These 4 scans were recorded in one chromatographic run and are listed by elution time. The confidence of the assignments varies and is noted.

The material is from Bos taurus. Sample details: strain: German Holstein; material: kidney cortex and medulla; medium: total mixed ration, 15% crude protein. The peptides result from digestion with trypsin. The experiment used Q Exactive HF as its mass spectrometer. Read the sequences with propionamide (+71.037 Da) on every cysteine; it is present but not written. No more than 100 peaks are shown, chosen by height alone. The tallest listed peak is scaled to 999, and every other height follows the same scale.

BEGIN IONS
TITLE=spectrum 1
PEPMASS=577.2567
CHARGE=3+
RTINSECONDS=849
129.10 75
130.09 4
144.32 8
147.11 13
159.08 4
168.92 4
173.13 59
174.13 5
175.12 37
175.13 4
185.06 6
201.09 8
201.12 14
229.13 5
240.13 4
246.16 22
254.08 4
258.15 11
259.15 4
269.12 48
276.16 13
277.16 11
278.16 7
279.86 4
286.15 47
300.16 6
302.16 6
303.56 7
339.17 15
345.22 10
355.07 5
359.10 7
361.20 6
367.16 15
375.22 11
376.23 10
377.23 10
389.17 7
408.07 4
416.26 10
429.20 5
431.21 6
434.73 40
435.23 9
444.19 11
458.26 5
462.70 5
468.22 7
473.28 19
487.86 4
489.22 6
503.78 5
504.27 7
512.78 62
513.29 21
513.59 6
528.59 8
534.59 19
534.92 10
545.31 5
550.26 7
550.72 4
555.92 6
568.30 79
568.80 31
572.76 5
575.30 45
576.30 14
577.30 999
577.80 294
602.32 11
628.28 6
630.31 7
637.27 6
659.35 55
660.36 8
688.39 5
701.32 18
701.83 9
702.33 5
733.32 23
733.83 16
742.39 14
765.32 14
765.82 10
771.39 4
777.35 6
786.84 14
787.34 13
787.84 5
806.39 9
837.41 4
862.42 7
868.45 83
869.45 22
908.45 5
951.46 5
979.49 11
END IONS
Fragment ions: 175.12 y1 +R | 246.16 y2 +A | 345.22 y3 +V | 473.28 y4 +Q | 602.32 y5 +E | 659.35 y6 +G | 806.39 y7 +M[Oxidation] | 550.72 y9++ +MM[Dioxidation] | 765.32 y13++ | 201.12 b2 +SL | 458.26 b4 +KE | 258.15 b5++ +G | 630.31 b6 +D | 462.70 b8++ +MM[Dioxidation] | 229.13 y2-NH3 | 173.13 a2 | 555.92 precursor-CH4SO+++ | 174.13 a2 iso1 | 765.82 y13++ iso1
Assignment: SLKEGDMM[Dioxidation]M[Oxidation]GEQVAR
Probability: 0.50
Alternatives: SLKEGDM[Dioxidation]MM[Oxidation]GEQVAR 0.35
Same sequence; the site is what is uncertain.

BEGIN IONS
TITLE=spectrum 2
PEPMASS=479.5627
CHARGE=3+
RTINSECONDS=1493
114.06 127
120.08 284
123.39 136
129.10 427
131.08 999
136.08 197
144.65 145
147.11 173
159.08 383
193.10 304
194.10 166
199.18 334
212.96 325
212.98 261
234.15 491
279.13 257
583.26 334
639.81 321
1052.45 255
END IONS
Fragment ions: 147.11 y1 +K | 234.15 y2 +S | 1052.45 y9 | 583.26 y10++ +L | 639.81 y11++ +L | 159.08 b2 +SA | 129.10 y1-H2O | 131.08 a2
Assignment: SALLDDTKDQ[Deamidated]DSK
Probability: 0.80
Alternatives: n/a

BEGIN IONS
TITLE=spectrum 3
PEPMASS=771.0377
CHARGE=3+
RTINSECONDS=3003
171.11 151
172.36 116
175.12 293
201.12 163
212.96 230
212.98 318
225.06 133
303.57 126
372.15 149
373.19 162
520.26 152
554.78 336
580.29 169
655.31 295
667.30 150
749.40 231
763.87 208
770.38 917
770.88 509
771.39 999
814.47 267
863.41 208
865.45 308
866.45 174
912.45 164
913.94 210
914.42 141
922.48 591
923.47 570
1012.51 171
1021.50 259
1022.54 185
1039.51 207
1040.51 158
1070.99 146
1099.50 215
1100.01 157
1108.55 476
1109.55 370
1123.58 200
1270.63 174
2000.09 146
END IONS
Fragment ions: 175.12 y1 +R | 749.40 y7 | 1108.55 y10 +PDF | 554.78 y10++ | 863.41 y16++ | 913.94 y17++ +T | 1070.99 y21++ | 1099.50 y22++ +G | 171.11 b2 +IG | 1100.01 y22++ iso1 | 1109.55 y10 iso1
Assignment: IGGDAATTVN[Deamidated]NSTPDFGFGGQKR
Probability: 0.45
Alternatives: IGGDAATTVNN[Deamidated]STPDFGFGGQKR 0.40
Same sequence; the site is what is uncertain.

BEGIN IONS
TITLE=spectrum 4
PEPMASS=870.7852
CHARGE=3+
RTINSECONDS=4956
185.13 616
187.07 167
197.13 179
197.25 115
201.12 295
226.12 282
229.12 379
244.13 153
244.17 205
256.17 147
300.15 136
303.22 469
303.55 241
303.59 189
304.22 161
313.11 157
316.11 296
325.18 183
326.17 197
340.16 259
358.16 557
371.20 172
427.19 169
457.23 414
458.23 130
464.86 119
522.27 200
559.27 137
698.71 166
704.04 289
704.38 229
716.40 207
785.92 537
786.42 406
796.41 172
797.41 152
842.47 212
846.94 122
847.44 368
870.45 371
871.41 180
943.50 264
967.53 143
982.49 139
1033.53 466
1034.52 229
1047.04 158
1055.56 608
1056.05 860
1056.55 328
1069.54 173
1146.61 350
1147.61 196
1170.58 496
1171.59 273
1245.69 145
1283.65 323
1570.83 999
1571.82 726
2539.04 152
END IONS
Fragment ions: 303.22 y2 +KR | 716.40 y6 | 847.44 y7 +M | 1033.53 y8 +W | 1146.61 y9 +I | 1245.69 y10 +V | 1570.83 y13 +PDI | 785.92 y13++ | 842.47 y14++ +L | 1055.56 y18++ | 185.13 b2 +AL | 256.17 b3 +A | 371.20 b4 +D | 1047.04 y18-NH3++ | 870.45 precursor+++ | 300.15 int. LAD | 316.11 int. ADE | 326.17 int. LPD | 340.16 int. PQN | 427.19 int. PQNS | 559.27 int. WMLQ | 304.22 y2 iso1 | 786.42 y13++ iso1 | 1147.61 y9 iso1
Assignment: ALADEPQNSLPDIVIWMLQGDKR as its M+1 isotope
Probability: 0.65
Alternatives: ALADEPQN[Deamidated]SLPDIVIWMLQGDKR 0.30
The 1 Da shift has two readings: isotope or deamidation.